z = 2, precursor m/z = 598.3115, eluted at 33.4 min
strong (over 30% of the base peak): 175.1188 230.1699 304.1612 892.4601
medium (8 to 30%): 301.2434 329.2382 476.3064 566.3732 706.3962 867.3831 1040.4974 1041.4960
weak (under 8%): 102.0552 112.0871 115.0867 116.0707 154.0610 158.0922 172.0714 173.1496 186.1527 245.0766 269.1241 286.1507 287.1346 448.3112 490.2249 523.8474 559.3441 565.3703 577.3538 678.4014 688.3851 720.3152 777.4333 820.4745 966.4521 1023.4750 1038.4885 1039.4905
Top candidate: [TMT6plex]-VFTEADER
Posterior probability: 0.99
Alternative assignments: none close
Mods: a TMT 6/10/11-plex tag on the N-terminus
Matched intensity: 79%
Cleavages seen: 7 of 7
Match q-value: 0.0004
Organism: Rattus norvegicus
Stretches of unproven order: none
Peaks accounted for:
102.0552: Imm-E
112.0871: Imm-R-NH3
158.0922: y(1)-NH3
175.1188: y(1)
230.1699: cleaved tag
245.0766: internal DE
286.1507: y(2)-H2O
287.1346: y(2)-NH3
301.2434: a(1)
304.1612: y(2)
329.2382: b(1)
448.3112: a(2)
476.3064: b(2)
490.2249: y(4)
559.3441: b(3)-H2O
577.3538: b(3)
678.4014: a(4)
688.3851: b(4)-H2O
706.3962: b(4)
720.3152: y(6)
777.4333: b(5)
867.3831: y(7)
892.4601: b(6)

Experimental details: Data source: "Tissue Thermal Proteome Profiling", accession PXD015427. The sample is from Rattus norvegicus. Protein cleavage by trypsin. These are HCD spectra acquired on Q Exactive.